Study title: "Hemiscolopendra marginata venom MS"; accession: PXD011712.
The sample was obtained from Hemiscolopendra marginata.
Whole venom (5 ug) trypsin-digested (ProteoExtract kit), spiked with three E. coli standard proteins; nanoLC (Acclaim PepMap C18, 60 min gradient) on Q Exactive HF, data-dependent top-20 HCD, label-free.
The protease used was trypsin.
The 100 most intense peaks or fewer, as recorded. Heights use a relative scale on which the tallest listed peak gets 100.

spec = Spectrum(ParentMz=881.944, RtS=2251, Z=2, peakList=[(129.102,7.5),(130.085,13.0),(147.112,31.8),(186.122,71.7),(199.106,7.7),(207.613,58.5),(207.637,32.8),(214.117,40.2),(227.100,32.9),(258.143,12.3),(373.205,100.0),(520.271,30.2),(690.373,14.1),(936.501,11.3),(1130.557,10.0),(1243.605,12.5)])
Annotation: y1-H2O (129.102); y1-NH3 (130.085); y1 (147.112); a2 (186.122); internal PE-CO (199.106); b2 (214.117); internal PE (227.100); y2-H2O (258.143); y3 (373.205); y4 (520.271); y6 (690.373); y8 (936.501); b12 (1243.605)
What it could be: {"NVGSQFGHFVGIFPEK": "highly likely, 90%"}
Theoretical neutral mass: 1761.8839 Da; Share of listed intensity explained: 79%; Bond coverage: 6 of 15; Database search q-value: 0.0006; From protein: Venom protein (A0A646QDJ2); Residues: 159-174; Precursor neutral mass: 1761.873 Da; Residues whose order the peaks leave open: N1-V2, G3-H8, F9-V10, G11-I12, P14-E15